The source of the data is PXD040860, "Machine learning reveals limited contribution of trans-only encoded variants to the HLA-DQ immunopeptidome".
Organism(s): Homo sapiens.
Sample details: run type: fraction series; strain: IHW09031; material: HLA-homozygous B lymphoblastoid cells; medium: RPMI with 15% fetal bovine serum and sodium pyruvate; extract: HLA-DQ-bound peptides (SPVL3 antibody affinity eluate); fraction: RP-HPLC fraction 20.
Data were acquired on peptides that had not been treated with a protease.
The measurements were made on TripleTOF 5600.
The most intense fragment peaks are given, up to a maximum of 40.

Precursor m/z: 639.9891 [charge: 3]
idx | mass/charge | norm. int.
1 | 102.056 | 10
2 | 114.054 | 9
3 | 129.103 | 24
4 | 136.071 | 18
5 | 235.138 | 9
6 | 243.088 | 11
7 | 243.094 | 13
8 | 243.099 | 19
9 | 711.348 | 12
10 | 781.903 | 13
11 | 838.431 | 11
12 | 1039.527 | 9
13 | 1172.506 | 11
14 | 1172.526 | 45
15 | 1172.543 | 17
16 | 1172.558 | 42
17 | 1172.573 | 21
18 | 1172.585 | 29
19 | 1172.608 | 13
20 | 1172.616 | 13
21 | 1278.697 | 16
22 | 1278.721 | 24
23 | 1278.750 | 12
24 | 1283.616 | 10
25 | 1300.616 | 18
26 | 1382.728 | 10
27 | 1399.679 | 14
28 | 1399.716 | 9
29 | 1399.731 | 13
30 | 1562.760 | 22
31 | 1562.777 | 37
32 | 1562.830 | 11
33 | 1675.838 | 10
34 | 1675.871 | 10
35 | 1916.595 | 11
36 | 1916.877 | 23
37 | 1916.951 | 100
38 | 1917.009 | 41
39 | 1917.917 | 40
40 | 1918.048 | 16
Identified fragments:
m/z 1172.54: y10
m/z 1300.62: y11
m/z 1399.72: y12
m/z 1562.78: y13
m/z 781.90: y13(2+)
m/z 1675.87: y14
m/z 838.43: y14(2+)
m/z 114.05: b1
m/z 243.10: b2
m/z 1283.62: y11-17
m/z 1382.73: y12-17
m/z 102.06: imm. E
Leading candidate: (ac)-AELYVKPGNKERGWND
Assignment confidence: probable, 90%
Molecular formula: C85H128N24O27 | Protein match: Steroid receptor RNA activator 1 (SRA1, Q9HD15) | Residues: 2-17 | Organism: Homo sapiens | Neutral mass: 1916.945 Da | Order not fixed by the main ion series: P7-D16